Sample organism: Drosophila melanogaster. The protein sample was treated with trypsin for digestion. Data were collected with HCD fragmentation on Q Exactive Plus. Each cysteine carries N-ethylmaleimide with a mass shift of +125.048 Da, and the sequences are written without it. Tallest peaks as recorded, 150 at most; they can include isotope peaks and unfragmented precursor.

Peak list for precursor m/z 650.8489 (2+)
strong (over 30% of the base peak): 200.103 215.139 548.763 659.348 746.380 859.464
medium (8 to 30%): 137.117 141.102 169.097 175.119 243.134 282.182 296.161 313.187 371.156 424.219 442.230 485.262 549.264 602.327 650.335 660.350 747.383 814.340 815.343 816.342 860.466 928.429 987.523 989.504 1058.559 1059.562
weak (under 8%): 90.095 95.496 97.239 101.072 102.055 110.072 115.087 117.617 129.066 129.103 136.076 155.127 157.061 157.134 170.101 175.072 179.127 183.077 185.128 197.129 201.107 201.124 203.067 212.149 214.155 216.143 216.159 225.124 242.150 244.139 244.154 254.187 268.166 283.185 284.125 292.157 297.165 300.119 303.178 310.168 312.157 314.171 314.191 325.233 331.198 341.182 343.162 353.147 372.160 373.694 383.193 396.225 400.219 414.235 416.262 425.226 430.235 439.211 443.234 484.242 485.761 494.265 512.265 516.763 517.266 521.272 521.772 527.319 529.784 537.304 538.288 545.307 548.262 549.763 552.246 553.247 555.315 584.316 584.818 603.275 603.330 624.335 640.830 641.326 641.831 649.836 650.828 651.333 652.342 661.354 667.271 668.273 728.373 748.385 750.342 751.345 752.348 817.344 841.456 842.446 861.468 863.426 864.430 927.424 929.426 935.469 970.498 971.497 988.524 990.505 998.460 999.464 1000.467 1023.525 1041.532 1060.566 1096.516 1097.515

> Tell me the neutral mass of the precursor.
A neutral mass of 1299.683 Da follows from (m/z − 1.00728) × 2.

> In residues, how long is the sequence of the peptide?
Residues: 12.

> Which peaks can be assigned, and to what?
175.119 → y1 +R
303.178 → y2 +Q
416.262 → y3 +L
545.307 → y4 +E
602.327 → y5 +G
659.348 → y6 +G
746.380 → y7 +S
373.694 → y7(2+)
859.464 → y8 +L
430.235 → y8(2+)
987.523 → y9 +Q
494.265 → y9(2+)
1058.559 → y10 +A
529.784 → y10(2+)
243.134 → b2 +EI
314.171 → b3 +A
442.230 → b4 +Q
555.315 → b5 +L
584.316 → y5-H2O
728.373 → y7-H2O
841.456 → y8-H2O
842.446 → y8-NH3
970.498 → y9-NH3
485.262 → y9-H2O(2+)
1041.532 → y10-NH3
521.272 → y10-NH3(2+)
225.124 → b2-H2O
296.161 → b3-H2O
424.219 → b4-H2O
537.304 → b5-H2O
538.288 → b5-NH3
624.335 → b6-H2O
102.055 → a1
215.139 → a2
414.235 → a4
527.319 → a5
157.134 → int(IA-CO)
185.128 → int(IA)
200.103 → int(AQ)
201.124 → int(LS)
214.155 → int(QL-CO)
242.150 → int(QL)
313.187 → int(IAQ)
400.219 → int(AQLS)
101.072 → Imm-Q
201.107 → int(AQ)+i
216.143 → a2+i
244.139 → b2+i
297.165 → b3-H2O+i
314.191 → int(IAQ)+i
425.226 → b4-H2O+i
443.234 → b4+i
485.761 → y9-H2O(2+)+i
521.772 → y10-NH3(2+)+i
603.330 → y5+i
660.350 → y6+i
661.354 → y6+2i
747.383 → y7+i
748.385 → y7+2i
860.466 → y8+i
861.468 → y8+2i
971.497 → y9-NH3+i
988.524 → y9+i
1059.562 → y10+i
1060.566 → y10+2i

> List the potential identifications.
EIAQLSGGELQR, very high
Probably mixed in: SDPAIFDM[+15.9949]TER, 2+, precursor 649.29. Ions: b2 203.067, b3 300.119, b4 371.156, b5 484.242, y4 552.246, y5 667.271, y6 814.340, y7 927.424, y8 998.460